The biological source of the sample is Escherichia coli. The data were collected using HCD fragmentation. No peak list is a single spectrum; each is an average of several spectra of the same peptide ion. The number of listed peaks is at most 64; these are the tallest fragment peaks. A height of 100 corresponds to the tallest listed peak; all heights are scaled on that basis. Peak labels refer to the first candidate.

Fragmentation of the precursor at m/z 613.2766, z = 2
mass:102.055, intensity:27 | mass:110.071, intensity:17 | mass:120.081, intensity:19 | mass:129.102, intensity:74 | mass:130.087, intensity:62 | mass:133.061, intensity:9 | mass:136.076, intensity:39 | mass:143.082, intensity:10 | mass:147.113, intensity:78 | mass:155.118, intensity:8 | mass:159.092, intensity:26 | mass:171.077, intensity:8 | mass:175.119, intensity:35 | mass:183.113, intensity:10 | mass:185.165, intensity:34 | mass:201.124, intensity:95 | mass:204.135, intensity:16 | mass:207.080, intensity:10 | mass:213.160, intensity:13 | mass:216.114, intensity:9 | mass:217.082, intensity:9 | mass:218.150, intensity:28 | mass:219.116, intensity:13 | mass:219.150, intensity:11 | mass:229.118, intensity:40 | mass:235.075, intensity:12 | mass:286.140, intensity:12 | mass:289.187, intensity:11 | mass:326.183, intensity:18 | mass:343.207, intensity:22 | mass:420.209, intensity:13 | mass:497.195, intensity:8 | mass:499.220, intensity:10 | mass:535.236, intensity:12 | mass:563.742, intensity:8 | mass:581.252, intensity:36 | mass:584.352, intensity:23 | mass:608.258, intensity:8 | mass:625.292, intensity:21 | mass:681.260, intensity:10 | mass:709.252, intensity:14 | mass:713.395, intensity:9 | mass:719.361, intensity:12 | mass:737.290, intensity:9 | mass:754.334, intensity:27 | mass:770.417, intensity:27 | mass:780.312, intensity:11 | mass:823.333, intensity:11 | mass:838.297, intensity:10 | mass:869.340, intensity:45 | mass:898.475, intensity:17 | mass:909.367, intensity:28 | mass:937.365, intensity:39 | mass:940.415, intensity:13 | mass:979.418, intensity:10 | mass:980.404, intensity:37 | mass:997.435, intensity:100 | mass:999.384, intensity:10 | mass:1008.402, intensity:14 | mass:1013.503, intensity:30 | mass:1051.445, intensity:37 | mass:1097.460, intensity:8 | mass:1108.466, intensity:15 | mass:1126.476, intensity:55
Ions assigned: 102.055 immonium E, 129.102 y1-H2O, 130.087 y1-NH3, 143.082 internal AA, 147.113 y1, 159.092 immonium W, 201.124 a2, 218.150 y2, 229.118 b2, 286.140 b3, 289.187 y3, 499.220 y9++, 563.742 y10++, 625.292 y6, 754.334 y7, 909.367 a8, 937.365 b8, 940.415 y8, 979.418 y9-H2O, 980.404 y9-NH3, 997.435 y9, 1008.402 b9, 1108.466 y10-H2O, 1126.476 y10
Proposed sequence: VEGWENAEAAK and a sodium ion in place of a proton (+21.982 Da), position not fixed by the fragments - 99%